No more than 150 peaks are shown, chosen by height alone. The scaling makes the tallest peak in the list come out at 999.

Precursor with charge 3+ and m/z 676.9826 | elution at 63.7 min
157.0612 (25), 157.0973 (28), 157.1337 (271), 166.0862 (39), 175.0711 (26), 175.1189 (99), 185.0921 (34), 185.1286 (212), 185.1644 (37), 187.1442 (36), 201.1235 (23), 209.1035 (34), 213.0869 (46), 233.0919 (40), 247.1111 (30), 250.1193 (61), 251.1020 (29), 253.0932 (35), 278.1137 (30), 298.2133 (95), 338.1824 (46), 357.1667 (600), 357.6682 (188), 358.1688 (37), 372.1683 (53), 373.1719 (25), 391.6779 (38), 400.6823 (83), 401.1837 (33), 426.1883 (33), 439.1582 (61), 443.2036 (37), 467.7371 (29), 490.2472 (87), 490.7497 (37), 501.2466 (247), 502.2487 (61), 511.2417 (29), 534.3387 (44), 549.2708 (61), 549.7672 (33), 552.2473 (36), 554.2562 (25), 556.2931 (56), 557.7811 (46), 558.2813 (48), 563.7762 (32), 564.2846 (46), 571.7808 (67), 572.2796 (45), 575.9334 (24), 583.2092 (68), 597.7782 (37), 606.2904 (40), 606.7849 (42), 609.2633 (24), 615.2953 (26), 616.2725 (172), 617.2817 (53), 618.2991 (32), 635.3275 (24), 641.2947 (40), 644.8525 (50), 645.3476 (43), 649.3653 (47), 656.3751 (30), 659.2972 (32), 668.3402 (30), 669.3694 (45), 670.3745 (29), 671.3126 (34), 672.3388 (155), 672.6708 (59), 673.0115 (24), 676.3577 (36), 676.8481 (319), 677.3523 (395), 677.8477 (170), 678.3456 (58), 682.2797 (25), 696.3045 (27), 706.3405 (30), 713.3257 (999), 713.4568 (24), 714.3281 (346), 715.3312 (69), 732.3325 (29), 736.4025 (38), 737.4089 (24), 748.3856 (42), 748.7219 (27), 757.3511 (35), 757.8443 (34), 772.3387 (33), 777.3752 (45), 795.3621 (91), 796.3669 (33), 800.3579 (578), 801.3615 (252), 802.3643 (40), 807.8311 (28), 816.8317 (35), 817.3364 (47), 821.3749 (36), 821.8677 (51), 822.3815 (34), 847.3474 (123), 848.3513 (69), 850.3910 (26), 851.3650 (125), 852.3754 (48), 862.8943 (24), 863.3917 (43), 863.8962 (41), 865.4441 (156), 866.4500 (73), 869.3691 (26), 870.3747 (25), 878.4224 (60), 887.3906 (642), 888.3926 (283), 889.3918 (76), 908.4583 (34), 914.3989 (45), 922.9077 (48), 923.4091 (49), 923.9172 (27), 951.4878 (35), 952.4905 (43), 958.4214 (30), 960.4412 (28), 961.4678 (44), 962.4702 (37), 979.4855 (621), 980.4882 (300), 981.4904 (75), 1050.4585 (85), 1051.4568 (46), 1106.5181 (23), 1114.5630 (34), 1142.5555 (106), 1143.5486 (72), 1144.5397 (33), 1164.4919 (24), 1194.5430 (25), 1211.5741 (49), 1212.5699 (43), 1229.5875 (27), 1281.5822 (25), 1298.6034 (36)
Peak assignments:
175.1189: y1
338.1824: y2
501.2466: y3
616.2725: y4
713.3257: y5
357.1667: y5²⁺
800.3579: y6
400.6823: y6²⁺
887.3906: y7
1050.4585: y8
1164.4919: y9
816.8317: y13²⁺
922.9077: y15²⁺
185.1286: b2
298.2133: b3
534.3387: b5
649.3653: b6
736.4025: b7
865.4441: b8
979.4855: b9
490.2472: b9²⁺
1142.5555: b10
571.7808: b10²⁺
1229.5875: b11
615.2953: b11²⁺
696.3045: y5-NH3
391.6779: y6-H2O²⁺
682.2797: y11-NH3²⁺
807.8311: y13-H2O²⁺
914.3989: y15-NH3²⁺
961.4678: b9-H2O
1211.5741: b11-H2O
606.2904: b11-H2O²⁺
606.7849: b11-NH3²⁺
1298.6034: b12-H2O
157.1337: a2
951.4878: a9
671.3126: prec-NH3³⁺
157.0612: int SS-H2O
157.0973: int SP-CO
175.0711: int SS
185.0921: int SP
213.0869: int PD
233.0919: int YS-H2O
250.1193: int NY-CO
251.1020: int YS
253.0932: int HD
278.1137: int NY
357.6682: y5²⁺ M+1
358.1688: y5²⁺ M+2
401.1837: y6²⁺ M+1
490.7497: b9²⁺ M+1
502.2487: y3 M+1
572.2796: b10²⁺ M+1
617.2817: y4 M+1
714.3281: y5 M+1
715.3312: y5 M+2
737.4089: b7 M+1
801.3615: y6 M+1
802.3643: y6 M+2
817.3364: y13²⁺ M+1
866.4500: b8 M+1
888.3926: y7 M+1
889.3918: y7 M+2
923.4091: y15²⁺ M+1
923.9172: y15²⁺ M+2
962.4702: b9-H2O M+1
980.4882: b9 M+1
981.4904: b9 M+2
1051.4568: y8 M+1
1212.5699: b11-H2O M+1
Rank 1: ALLVHDSENYSSPDYYR
Certainty: very strong, 99%
Modified residues: none
Calculated monoisotopic mass: 2027.9225 Da
Intensity explained: 68%

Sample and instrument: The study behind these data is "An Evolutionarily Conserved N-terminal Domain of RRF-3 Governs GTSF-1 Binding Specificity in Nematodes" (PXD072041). Species in the dataset: Caenorhabditis briggsae and Pristionchus pacificus. The sample: material: whole animals (gravid adults); genotype: wild type; treatment: IgG control (rabbit IgG); time: adult; extract: immunoprecipitation. The proteins were cleaved with trypsin. The instrument was Q Exactive Plus, and the fragmentation method was HCD.